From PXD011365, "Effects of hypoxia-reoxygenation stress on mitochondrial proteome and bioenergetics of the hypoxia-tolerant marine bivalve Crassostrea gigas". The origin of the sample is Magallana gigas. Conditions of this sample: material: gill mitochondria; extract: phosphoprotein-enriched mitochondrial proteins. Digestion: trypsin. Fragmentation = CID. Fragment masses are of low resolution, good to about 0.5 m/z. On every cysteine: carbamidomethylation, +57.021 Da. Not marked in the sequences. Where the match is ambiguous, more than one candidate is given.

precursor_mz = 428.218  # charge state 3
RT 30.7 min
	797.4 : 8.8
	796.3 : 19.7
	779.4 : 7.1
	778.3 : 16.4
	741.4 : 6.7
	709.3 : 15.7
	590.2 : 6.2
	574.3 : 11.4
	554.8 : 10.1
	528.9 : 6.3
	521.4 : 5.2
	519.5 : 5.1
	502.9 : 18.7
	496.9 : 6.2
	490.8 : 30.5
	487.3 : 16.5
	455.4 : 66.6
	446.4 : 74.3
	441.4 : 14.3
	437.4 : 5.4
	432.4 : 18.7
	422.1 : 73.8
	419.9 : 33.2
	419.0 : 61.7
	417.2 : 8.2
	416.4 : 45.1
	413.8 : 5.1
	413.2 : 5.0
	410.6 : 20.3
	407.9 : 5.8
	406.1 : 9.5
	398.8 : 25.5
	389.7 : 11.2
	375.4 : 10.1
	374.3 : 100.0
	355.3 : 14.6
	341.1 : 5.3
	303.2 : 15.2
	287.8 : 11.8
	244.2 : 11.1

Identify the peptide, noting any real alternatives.
AHLEEESIAQR
Match probability: 0.99
Also possible: none in contention

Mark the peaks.
303.2 is y2 +QR | 374.3 is y3 +A | 487.3 is y4 +I | 244.2 is y4^2 | 574.3 is y5 +S | 287.8 is y5^2 | 709.3 is b6 | 355.3 is b6^2 | 796.3 is b7 +S | 398.8 is b7^2 | 455.4 is b8^2 +I | 490.8 is b9^2 +A | 554.8 is b10^2 +Q | 528.9 is y9-H2O^2 | 778.3 is b7-H2O | 389.7 is b7-H2O^2 | 446.4 is b8-H2O^2 | 375.4 is y3 iso1 | 779.4 is b7-H2O iso1 | 797.4 is b7 iso1

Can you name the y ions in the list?
y2, y3, y4 and y5.

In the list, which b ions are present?
b6, b7, b8, b9 and b10.